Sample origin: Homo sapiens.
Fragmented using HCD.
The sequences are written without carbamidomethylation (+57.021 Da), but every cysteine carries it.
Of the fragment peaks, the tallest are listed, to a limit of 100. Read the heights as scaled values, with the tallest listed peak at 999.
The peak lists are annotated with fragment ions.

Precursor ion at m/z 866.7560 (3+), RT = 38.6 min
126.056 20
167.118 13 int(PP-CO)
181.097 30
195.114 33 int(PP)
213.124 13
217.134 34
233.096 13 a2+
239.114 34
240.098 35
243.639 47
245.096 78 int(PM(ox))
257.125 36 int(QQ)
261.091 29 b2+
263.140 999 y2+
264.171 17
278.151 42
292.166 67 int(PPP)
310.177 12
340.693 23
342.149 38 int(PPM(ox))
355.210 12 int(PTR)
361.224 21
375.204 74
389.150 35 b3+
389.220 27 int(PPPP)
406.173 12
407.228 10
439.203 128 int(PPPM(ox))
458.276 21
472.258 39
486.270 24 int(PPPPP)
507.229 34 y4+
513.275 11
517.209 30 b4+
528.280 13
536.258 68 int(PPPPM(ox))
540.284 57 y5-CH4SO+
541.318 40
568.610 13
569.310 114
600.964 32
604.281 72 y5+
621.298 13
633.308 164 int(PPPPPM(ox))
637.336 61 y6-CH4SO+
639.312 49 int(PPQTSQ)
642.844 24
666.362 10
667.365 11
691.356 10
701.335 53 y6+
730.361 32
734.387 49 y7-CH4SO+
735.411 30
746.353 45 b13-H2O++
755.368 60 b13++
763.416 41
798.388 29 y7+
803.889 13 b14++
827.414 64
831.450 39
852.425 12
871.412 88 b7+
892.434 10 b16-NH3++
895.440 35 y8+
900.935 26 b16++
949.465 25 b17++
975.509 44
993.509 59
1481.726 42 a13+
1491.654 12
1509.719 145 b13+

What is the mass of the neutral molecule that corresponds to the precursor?
Multiplying (m/z − 1.00728) by 3 gives a neutral mass of 2597.246 Da.

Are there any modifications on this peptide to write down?
Yes. The peptide carries the following: oxidation on M21.

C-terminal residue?
Phenylalanine (F).

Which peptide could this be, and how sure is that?
MEQQPTRPPQTSQPPPPPPPM(ox)PF
Match confidence: firm
Alternatives: n/a

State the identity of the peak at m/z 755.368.
mz=755.368; ion=b13++; description=the first 13 residues (MEQQPTRPPQTSQ), charge 2+

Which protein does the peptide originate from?
ELL-associated factor 1 (EAF1, Q96JC9), residues 123 to 145.